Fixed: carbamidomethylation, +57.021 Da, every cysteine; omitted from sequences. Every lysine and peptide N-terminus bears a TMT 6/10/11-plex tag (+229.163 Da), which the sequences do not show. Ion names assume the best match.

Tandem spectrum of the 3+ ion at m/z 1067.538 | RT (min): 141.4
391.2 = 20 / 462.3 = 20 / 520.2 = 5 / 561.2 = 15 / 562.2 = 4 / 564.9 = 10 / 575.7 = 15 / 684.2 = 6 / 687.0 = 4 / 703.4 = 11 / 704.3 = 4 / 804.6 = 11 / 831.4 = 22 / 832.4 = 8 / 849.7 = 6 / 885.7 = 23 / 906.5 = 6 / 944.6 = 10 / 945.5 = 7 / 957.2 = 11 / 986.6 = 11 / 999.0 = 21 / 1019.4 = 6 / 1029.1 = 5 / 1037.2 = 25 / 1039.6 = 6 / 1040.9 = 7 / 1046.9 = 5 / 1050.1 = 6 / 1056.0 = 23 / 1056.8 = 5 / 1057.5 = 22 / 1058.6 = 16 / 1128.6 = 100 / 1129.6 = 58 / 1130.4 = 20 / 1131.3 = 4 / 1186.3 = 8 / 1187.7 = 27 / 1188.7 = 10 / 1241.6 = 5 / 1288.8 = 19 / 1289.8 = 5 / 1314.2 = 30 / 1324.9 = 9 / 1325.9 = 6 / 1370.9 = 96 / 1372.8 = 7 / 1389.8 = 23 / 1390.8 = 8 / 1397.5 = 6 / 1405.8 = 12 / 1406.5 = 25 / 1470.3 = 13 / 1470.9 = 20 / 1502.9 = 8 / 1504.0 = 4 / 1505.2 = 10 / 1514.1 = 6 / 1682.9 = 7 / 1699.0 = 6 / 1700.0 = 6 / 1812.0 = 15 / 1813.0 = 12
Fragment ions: 391.2 y3 +ESR | 462.3 y4 +A | 703.4 y6 +QL | 831.4 y7 +Q | 944.6 y8 +I | 1187.7 y10 +NE | 1288.8 y11 +T | 1389.8 y12 +T | 1502.9 y13 +L | 1037.2 y18^2 | 561.2 b3 +SED | 885.7 b6 +PNL | 986.6 b7 +T | 1057.5 b8 +A | 1128.6 b9 +A | 564.9 b9^2 | 1324.9 b11 +PV | 1699.0 b14 +DCV | 1812.0 b15 +L | 906.5 b15^2 | 957.2 b16^2 +T | 1405.8 b24^2 | 1470.3 b25^2 +E | 1514.1 b26^2 +S | 1372.8 y12-17 | 1039.6 b8-18 | 562.2 b3 iso1 | 704.3 y6 iso1 | 832.4 y7 iso1 | 945.5 y8 iso1 | 1058.6 b8 iso1 | 1129.6 b9 iso1 | 1188.7 y10 iso1 | 1289.8 y11 iso1 | 1325.9 b11 iso1 | 1390.8 y12 iso1 | 1504.0 y13 iso1 | 1700.0 b14 iso1 | 1813.0 b15 iso1
Proposed sequence: SEDPNLTAAPVDCVLTTNEIQQLAESR
Assignment confidence: confident, 99%
Formula: C131[13C]4H223N36[15N]O50S
Backbone bonds with an ion: 17 of 26
Organism: Paratrimastix pyriformis
Observed mass: 3199.592 Da
Stretches of unproven order: S1-D3, P4-L6, P10-V11, D12-V14, N18-E19, Q22-L23

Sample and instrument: The sample under study is from Paratrimastix pyriformis. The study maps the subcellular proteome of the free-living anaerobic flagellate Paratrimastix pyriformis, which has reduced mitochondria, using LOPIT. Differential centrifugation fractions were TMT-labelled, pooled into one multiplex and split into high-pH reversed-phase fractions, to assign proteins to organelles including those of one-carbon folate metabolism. For digestion, trypsin was used. Acquisition: CID on Orbitrap Fusion. Fragment masses are of low resolution, good to about 0.5 m/z.